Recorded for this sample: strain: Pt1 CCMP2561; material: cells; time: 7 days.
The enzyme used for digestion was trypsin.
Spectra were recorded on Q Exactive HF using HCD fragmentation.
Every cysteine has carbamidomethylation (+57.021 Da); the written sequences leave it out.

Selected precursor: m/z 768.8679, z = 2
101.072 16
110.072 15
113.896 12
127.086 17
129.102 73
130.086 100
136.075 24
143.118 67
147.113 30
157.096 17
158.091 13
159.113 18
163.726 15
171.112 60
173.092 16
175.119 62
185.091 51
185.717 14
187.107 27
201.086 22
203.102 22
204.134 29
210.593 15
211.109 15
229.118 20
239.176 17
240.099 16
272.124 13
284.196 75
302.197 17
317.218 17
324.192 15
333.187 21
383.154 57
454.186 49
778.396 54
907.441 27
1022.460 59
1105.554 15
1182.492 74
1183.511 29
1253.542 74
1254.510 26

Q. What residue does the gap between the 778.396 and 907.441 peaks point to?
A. A difference of 129.045 is observed; it matches glutamate (E), residue mass 129.043.

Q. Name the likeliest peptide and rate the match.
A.
* GLLACDESTGTVGTR, 99%

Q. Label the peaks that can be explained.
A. 284.196 [b3] | 1182.492 [y11] | 1253.542 [y12] | 129.102 [int VG-CO] | 143.118 [a2] | 175.119 [y1] | 171.112 [b2] | 1022.460 [y10] | 778.396 [y8] | 907.441 [y9] | 333.187 [y3] | 157.096 [int VG] | 158.091 [y1-NH3]

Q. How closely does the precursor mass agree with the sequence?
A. m/z (calc) = 768.8698; error = -2.4 ppm.

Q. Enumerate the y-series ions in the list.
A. y1, y3, y8, y9, y10, y11 and y12.

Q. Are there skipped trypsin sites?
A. Zero.

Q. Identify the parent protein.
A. fructose-bisphosphate aldolase (PTTT1_LOCUS32960, A0A8J9X6Q1), residues 66 to 80.